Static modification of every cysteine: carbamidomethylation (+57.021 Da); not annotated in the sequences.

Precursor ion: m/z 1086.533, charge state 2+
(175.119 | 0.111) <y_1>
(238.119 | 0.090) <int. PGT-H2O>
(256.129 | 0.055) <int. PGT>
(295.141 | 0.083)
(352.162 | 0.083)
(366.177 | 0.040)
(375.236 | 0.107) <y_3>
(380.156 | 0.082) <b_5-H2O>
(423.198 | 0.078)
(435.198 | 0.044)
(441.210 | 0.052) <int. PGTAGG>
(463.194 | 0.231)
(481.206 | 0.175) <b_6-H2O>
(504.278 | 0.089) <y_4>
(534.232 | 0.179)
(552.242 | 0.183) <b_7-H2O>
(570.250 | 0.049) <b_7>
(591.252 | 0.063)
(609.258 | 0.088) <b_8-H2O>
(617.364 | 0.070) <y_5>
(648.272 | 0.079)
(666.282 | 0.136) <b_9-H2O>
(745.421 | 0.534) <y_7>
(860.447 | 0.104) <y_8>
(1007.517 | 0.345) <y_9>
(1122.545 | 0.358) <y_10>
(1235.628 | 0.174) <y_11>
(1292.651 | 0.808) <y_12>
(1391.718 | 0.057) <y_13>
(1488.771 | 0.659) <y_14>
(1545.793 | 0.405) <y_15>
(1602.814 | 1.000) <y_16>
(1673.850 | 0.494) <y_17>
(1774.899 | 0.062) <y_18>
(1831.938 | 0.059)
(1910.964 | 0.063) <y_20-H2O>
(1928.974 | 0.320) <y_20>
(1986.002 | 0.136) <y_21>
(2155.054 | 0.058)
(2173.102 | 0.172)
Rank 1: EGGPGTAGGPVGLDFDGALETVR 99%
Modifications: none
Intensity explained: 85%
Neutral mass: 2171.051 Da

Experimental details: Origin (species): Streptomyces rimosus subsp. rimosus. Sample details: material: cells. The proteins were cleaved with trypsin. Instrument | Q Exactive HF. Charge deconvolution was applied to those fragments whose charge was readable.